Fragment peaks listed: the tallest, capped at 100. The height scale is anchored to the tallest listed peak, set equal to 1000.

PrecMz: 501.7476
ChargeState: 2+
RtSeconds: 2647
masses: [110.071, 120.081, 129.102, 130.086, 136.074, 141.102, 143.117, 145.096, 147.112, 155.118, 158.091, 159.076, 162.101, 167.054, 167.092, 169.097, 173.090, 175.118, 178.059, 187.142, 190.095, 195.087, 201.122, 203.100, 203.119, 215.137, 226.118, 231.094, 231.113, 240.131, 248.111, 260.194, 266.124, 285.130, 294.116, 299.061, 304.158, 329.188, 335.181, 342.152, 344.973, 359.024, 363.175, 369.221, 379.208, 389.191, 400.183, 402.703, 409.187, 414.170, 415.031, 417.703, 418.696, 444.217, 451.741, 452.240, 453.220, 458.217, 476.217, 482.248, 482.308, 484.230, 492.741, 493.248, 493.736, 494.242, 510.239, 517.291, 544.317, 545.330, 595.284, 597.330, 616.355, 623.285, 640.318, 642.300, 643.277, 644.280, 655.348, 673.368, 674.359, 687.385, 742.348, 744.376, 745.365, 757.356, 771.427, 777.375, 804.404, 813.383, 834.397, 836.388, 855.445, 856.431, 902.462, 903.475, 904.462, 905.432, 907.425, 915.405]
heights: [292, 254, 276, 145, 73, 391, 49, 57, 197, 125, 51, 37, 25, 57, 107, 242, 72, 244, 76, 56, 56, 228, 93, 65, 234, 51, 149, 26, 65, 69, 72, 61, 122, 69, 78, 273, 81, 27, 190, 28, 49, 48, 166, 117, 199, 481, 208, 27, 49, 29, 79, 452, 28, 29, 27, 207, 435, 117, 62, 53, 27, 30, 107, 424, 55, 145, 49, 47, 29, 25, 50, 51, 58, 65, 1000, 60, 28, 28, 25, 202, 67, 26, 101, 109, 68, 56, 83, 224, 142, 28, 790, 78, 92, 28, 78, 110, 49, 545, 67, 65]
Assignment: PAGHFNGFR, secure, 99%
Chemical formula: C46H63N15O11 | Calculated monoisotopic mass: 1001.4831 Da | Precursor error: -2.5 ppm | Source protein: Galectin-3-binding protein (LGALS3BP, Q08380) | Species: Homo sapiens
Assignments: y5 (640.318), y7 (834.397), y8 (905.432), y6^2 (389.191), y7^2 (417.703), y8^2 (453.220), y4 (493.248), a2 (141.102), imm H (110.071), imm F (120.081), y1 (175.118), b2 (169.097), int. GH (195.087), y6 (777.375), y3 (379.208), a4 (335.181), b4 (363.175), b3 (226.118), int. AGH (266.124), p-18^2 (492.741), int. GH-28 (167.092), y5-17 (623.285), a5 (482.248), y1-17 (158.091), b5 (510.239), y7-17^2 (409.187), int. GHF (342.152)

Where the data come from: The biological material was derived from Homo sapiens. For these spectra the fragmentation method was HCD.